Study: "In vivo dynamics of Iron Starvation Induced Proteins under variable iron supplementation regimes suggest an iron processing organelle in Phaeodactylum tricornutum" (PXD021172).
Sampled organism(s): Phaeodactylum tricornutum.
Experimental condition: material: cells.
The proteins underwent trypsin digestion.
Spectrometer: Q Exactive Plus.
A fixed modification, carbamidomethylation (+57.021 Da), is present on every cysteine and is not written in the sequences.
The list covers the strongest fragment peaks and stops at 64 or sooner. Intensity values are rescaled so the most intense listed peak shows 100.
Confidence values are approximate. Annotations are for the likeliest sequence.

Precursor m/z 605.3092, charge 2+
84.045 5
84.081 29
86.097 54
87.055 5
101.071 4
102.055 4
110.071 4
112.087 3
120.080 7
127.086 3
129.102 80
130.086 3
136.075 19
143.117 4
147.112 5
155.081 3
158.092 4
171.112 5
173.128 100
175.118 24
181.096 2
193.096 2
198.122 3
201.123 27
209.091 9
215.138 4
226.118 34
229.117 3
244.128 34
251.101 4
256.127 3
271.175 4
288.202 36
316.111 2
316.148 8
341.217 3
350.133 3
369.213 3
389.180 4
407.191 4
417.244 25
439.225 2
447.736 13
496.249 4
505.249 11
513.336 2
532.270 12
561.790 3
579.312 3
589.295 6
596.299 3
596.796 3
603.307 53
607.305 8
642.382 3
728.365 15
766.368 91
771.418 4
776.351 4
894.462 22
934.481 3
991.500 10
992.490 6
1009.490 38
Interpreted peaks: 173.128 (a2), 766.368 (y6), 86.097 (Imm-L/I), 603.307 (y5), 1009.490 (y8), 288.202 (y2), 244.128 (internal DK), 84.081 (Imm-K-NH3), 201.123 (b2), 417.244 (y3), 175.118 (y1), 894.462 (y7), 136.075 (Imm-Y), 447.736 (y7++), 532.270 (y4), 505.249 (y8++), 316.148 (b3), 607.305 (b5), 589.295 (b5-H2O), 84.045 (Imm-E-H2O), 158.092 (y1-NH3), 496.249 (y8-H2O++), 102.055 (Imm-E), 407.191 (internal DKY), 271.175 (y2-NH3), 561.790 (y9++), 596.796 (prec-NH3++), 229.117 (internal LD), 579.312 (a5), 112.087 (Imm-R-NH3), 596.299 (prec-H2O++), 350.133 (internal YAD), 439.225 (y7-NH3++), 316.111 (internal ADE)
Top hit: SLDKYADELR
P(correct): 0.99
Molecular formula: C52H84N14O19
Calculated mass: 1208.6037 Da
Precursor error: +0.1 ppm
Explained intensity: 73%
Cleavages seen: 9 of 9
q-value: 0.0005
From protein: fructose-bisphosphate aldolase (PTTT1_LOCUS32960, A0A8J9X6Q1)
Specificity: one end was not made by the enzyme
Residues whose order the peaks leave open: none